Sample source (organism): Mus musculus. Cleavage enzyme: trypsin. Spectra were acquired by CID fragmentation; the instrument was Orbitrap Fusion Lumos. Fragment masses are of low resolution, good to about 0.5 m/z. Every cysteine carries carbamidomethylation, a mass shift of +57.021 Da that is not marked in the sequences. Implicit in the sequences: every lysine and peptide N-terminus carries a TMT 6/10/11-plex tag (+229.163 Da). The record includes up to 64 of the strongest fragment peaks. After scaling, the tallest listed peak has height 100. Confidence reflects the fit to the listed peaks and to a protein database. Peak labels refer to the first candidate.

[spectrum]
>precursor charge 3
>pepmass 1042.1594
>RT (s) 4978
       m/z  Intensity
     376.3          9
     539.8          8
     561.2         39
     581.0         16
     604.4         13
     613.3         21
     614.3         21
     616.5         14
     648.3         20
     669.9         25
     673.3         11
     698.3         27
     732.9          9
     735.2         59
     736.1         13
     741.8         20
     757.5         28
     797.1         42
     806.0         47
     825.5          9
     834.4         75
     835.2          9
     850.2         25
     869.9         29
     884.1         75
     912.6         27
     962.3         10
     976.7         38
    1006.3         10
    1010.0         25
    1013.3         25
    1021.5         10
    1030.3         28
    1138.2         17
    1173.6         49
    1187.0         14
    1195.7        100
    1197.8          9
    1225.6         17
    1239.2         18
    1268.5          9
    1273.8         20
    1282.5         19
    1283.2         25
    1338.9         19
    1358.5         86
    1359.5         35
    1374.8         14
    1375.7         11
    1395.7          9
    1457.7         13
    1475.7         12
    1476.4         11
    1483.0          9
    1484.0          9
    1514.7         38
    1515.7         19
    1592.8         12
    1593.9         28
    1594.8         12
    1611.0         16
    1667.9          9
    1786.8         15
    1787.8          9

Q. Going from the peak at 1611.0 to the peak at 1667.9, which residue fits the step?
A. That is a gap of 56.9, so it matches glycine (G) (residue mass 57.0).

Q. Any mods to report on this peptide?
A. None to report.

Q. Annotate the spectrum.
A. 561.2 [y4] | 648.3 [y5] | 735.2 [y6] | 850.2 [y7] | 1013.3 [y8] | 1173.6 [y9] | 1358.5 [y11] | 1457.7 [y12] | 1514.7 [y13] | 1786.8 [y16] | 539.8 [b7++] | 1225.6 [b8] | 613.3 [b8++] | 1338.9 [b9] | 669.9 [b9++] | 1395.7 [b10] | 698.3 [b10++] | 741.8 [b11++] | 1611.0 [b12] | 806.0 [b12++] | 1667.9 [b13] | 834.4 [b13++] | 884.1 [b14++] | 912.6 [b15++] | 976.7 [b16++] | 1138.2 [b18++] | 1195.7 [b19++] | 1239.2 [b20++] | 1282.5 [b21++] | 1475.7 [b24++] | 1592.8 [b12-H2O] | 797.1 [b12-H2O++] | 825.5 [b13-H2O++] | 1273.8 [b21-H2O++] | 736.1 [y6 13C] | 1359.5 [y11 13C] | 1515.7 [y13 13C] | 1787.8 [y16 13C]

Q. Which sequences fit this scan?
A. RLDLTYSFLGSQGVGQCYDSSPCER
Confidence: confident
Not ruled out: none in contention

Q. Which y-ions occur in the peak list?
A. y4, y5, y6, y7, y8, y9, y11, y12, y13 and y16.